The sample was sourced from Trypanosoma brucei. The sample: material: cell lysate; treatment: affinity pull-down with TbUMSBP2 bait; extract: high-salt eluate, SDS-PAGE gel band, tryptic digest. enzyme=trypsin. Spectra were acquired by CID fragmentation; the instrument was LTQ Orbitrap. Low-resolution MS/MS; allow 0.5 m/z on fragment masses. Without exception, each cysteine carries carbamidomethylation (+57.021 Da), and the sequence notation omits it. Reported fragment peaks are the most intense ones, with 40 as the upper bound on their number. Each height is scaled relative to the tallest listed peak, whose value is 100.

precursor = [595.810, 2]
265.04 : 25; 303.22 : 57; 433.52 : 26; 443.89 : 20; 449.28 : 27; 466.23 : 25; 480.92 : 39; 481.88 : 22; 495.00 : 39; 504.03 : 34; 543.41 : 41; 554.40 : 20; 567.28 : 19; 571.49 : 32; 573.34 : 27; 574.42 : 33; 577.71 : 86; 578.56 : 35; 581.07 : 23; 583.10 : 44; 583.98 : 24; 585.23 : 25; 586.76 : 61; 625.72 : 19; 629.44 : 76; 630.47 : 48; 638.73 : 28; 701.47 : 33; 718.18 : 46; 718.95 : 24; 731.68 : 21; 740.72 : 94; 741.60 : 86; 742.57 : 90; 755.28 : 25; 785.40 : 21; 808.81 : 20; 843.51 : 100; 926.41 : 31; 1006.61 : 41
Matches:
* SPYTIYAFTK (confidence 99%)
Modifications: none; Chemical formula: C58H83N11O16; Theoretical neutral mass: 1189.6019 Da; Bond coverage: 5 of 9; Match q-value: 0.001; Neutral mass: 1189.605 Da; Residues the ladder does not order: S1-P2, A7-K10
Annotation: y4 466.23, y5 629.44, y6 742.57, y7 843.51, y8 1006.61, y8^2 504.03, b4 449.28, p-18^2 586.76